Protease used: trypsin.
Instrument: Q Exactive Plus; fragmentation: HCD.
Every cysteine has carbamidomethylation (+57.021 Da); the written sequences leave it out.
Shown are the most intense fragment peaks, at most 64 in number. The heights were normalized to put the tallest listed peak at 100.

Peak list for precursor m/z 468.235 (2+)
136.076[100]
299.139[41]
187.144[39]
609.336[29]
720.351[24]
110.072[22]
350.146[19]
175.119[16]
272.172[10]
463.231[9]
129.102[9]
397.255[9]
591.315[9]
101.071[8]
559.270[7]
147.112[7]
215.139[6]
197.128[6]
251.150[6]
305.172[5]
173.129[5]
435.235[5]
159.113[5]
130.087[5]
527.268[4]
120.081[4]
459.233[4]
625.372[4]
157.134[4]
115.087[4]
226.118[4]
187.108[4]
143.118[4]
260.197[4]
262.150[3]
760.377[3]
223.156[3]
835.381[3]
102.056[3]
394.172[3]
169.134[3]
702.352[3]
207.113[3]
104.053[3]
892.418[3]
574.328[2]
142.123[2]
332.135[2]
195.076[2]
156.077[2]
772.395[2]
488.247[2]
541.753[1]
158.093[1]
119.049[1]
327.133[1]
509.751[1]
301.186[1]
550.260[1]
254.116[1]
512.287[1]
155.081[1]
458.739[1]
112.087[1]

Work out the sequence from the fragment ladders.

The 2+ precursor at m/z 468.235 corresponds to a neutral mass of 934.455 Da.

y series read C-terminus first; origin at water plus a proton (19.018):
y1 147.112: +128.094 = K
y2 260.197: +113.085 = L/I
y3 397.255: +137.058 = H
y4 512.287: +115.032 = D
y5 609.336: +97.049 = P
y6 772.395: +163.059 = Y
Interval from the last y ion to the full peptide (MH+): 163.07 = Y

The match is the peptide YYPDHIK. Its calculated mass is 934.455 Da. The ladders do not distinguish L from I.

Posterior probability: 0.99
Annotation: {"imm Y": 136.076, "a2": 299.139, "y5": 609.336, "imm H": 110.072, "internal PDH": 350.146, "internal PDHI": 463.231, "y1-H2O": 129.102, "y3": 397.255, "y1": 147.112, "internal HI": 251.150, "y5²⁺": 305.172, "y1-NH3": 130.087, "p-H2O²⁺": 459.233, "y2": 260.197, "internal HI-CO": 223.156, "y6": 772.395, "b2": 327.133, "y4": 512.287}